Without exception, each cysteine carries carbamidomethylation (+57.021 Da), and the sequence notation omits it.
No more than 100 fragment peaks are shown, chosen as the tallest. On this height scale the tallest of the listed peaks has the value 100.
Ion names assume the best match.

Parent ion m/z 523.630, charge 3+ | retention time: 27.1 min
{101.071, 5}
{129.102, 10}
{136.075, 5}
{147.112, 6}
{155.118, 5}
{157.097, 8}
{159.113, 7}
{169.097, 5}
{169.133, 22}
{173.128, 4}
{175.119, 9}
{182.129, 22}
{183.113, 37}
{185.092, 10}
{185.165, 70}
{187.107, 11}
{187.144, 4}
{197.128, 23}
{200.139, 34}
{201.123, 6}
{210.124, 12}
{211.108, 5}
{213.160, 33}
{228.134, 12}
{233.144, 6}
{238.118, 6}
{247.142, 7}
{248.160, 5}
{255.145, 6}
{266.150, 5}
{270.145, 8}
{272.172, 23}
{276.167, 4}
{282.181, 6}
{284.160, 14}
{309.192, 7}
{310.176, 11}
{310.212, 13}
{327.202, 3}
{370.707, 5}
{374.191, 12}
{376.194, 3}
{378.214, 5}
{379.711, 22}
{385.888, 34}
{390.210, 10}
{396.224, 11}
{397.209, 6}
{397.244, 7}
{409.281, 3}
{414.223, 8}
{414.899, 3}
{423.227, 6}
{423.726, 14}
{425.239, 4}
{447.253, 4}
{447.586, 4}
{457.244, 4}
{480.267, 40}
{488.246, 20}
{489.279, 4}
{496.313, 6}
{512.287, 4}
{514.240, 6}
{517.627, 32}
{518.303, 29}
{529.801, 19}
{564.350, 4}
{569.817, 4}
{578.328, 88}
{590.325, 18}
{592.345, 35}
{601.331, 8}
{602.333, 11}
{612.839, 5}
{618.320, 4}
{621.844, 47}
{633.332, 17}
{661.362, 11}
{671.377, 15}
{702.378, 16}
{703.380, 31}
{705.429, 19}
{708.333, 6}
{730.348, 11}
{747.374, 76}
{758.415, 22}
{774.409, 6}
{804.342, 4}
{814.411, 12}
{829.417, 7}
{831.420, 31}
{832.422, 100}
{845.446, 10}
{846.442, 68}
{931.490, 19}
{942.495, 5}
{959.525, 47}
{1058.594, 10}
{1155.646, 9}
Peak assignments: 101.071 [a1+] | 157.097 [internal-SP-CO] | 159.113 [internal-VS-CO] | 169.097 [internal-VS-H2O] | 169.133 [internal-PV-CO] | 175.119 [y1+] | 185.092 [internal-SP] | 185.165 [internal-VL-CO] | 187.107 [internal-VS] | 197.128 [internal-PV] | 200.139 [a2+] | 210.124 [b2-H2O+] | 211.108 [b2-NH3+] | 213.160 [internal-VL] | 228.134 [b2+] | 266.150 [internal-VSP-H2O] | 276.167 [y2+] | 284.160 [internal-VSP] | 309.192 [b3-H2O+] | 310.176 [b3-NH3+] | 310.212 [internal-PVL] | 327.202 [b3+] | 374.191 [y6++] | 390.210 [y3+] | 396.224 [b4-H2O+] | 397.209 [b4-NH3+] | 397.244 [internal-SPVL] | 409.281 [internal-PVLV] | 414.899 [y11+++] | 423.726 [y7++] | 457.244 [internal-VNDK] | 480.267 [y8++] | 517.627 [precursor-H2O+++] | 518.303 [y4+] | 529.801 [y9++] | 569.817 [y10-NH3++] | 578.328 [y10++] | 592.345 [b6-H2O+] | 612.839 [y11-H2O++] | 621.844 [y11++] | 633.332 [y5+] | 671.377 [y12++] | 705.429 [b7-H2O+] | 730.348 [y6-NH3+] | 747.374 [y6+] | 829.417 [y7-NH3+] | 846.442 [y7+] | 942.495 [y8-NH3+] | 959.525 [y8+] | 1058.594 [y9+] | 1155.646 [y10+]
Possible peptides:
1. QVVSPVLVNDKNTR	secure, 99%
Molecular formula: C67H117N21O22 | Monoisotopic mass: 1567.8682 Da | Share of listed intensity explained: 62% | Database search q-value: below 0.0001 | Species: Prevotella intermedia | Order taken from the database: Q1-V2
Likely co-fragmented peptide: LSSPATLNSR, 2+, precursor 523.28. Ions: 201.123 [b2+] | 376.194 [y3+] | 489.279 [y4+] | 590.325 [y5+] | 661.362 [y6+] | 758.415 [y7+] | 845.446 [y8+]

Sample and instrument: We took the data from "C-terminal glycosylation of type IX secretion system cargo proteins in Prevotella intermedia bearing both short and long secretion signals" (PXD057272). Origin (species): Prevotella intermedia ATCC 25611 = DSM 20706. Experimental condition: strain: ATCC 25611; medium: brain-heart infusion and tryptic soy broth with hemin, vitamin K and cysteine; time: 24 h growth. The peptides come from proteins digested with trypsin. Run on Orbitrap Fusion Lumos.